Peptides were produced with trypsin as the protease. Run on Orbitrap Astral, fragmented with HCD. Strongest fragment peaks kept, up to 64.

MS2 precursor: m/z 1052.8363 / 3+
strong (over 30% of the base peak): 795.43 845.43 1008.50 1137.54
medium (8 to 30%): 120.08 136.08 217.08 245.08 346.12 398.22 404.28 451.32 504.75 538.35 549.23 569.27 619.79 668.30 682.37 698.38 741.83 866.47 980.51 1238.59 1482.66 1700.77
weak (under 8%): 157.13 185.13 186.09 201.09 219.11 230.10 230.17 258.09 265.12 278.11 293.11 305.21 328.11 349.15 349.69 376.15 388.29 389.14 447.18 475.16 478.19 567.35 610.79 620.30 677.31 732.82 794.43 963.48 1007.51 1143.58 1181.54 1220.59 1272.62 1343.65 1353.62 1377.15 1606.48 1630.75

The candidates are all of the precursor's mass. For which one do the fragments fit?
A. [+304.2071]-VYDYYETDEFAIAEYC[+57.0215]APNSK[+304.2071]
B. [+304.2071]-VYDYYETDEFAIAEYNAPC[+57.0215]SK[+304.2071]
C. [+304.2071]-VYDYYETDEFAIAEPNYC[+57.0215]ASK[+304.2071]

B: [+304.2071]-VYDYYETDEFAIAEYNAPC[+57.0215]SK[+304.2071].

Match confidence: 99%
Peak labels: {"y(1)": 451.32, "y(2)": 538.35, "y(3)": 698.38, "y(3)++": 349.69, "y(4)": 795.43, "y(4)++": 398.22, "y(5)": 866.47, "y(6)": 980.51, "y(7)": 1143.58, "y(8)": 1272.62, "y(9)": 1343.65, "b(1)": 404.28, "b(2)": 567.35, "b(3)": 682.37, "b(4)": 845.43, "b(5)": 1008.50, "b(6)": 1137.54, "b(7)": 1238.59, "b(8)": 1353.62, "b(9)": 1482.66, "b(11)": 1700.77, "y(6)-NH3": 963.48, "b(7)-H2O": 1220.59, "internal AI-CO": 157.13, "internal AI": 185.13, "internal NA": 186.09, "internal AE": 201.09, "internal TD": 217.08, "internal FA": 219.11, "internal PC[+57.0215]-CO": 230.10, "internal DE": 245.08, "internal PC[+57.0215]": 258.09, "internal YE-CO": 265.12, "internal YN": 278.11, "internal YE": 293.11, "internal ETD-H2O": 328.11, "internal ETD": 346.12, "internal YNA": 349.15, "internal ETDE": 475.16, "internal AEYN": 478.19, "immonium F": 120.08, "immonium Y": 136.08, "whole tag": 305.21}